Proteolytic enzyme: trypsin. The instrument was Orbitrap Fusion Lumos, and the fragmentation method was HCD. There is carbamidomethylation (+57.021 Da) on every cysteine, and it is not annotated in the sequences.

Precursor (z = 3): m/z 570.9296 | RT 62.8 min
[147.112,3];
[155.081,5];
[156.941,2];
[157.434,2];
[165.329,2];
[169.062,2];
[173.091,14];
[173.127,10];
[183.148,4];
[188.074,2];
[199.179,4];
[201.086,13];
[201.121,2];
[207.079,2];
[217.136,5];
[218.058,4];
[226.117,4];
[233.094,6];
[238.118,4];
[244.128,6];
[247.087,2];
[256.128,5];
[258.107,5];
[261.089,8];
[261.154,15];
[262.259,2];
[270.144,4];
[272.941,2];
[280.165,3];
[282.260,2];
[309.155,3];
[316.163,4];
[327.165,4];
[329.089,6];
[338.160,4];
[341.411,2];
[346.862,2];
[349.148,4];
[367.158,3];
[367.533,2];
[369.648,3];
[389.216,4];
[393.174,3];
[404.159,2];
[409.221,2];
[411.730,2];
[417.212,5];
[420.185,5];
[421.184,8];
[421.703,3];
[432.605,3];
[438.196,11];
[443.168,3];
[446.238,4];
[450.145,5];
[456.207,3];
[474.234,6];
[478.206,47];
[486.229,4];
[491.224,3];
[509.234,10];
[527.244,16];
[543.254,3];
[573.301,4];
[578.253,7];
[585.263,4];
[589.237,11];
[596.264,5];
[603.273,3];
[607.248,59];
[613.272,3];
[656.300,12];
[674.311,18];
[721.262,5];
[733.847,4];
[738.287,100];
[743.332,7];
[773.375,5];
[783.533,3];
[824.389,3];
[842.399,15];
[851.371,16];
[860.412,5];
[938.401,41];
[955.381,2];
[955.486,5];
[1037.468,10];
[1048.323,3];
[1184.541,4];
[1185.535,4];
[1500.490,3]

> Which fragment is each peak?
147.11 [y1] | 261.15 [y2] | 421.18 [y3] | 478.21 [y4] | 607.25 [y5] | 738.29 [y6] | 369.65 [y6++] | 851.37 [y7] | 938.40 [y8] | 1037.47 [y9] | 1184.54 [y10] | 201.09 [b2] | 258.11 [b3] | 456.21 [b5] | 527.24 [b6] | 674.31 [b7] | 773.38 [b8] | 860.41 [b9] | 244.13 [y2-NH3] | 404.16 [y3-NH3] | 589.24 [y5-H2O] | 721.26 [y6-NH3] | 438.20 [b5-H2O] | 509.23 [b6-H2O] | 656.30 [b7-H2O] | 842.40 [b9-H2O] | 955.49 [b10-H2O] | 173.09 [a2] | 155.08 [int. GP] | 173.13 [int. SI-CO] | 201.12 [int. SI] | 218.06 [int. GC] | 233.09 [int. ME-CO] | 238.12 [int. GPT-H2O] | 256.13 [int. GPT] | 261.09 [int. ME] | 270.14 [int. PTA] | 327.17 [int. GPTA] | 417.21 [int. PTAF] | 1185.54 [y10 M+1]

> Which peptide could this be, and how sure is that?
AEGPTAFVSIMEGCNK, 0.99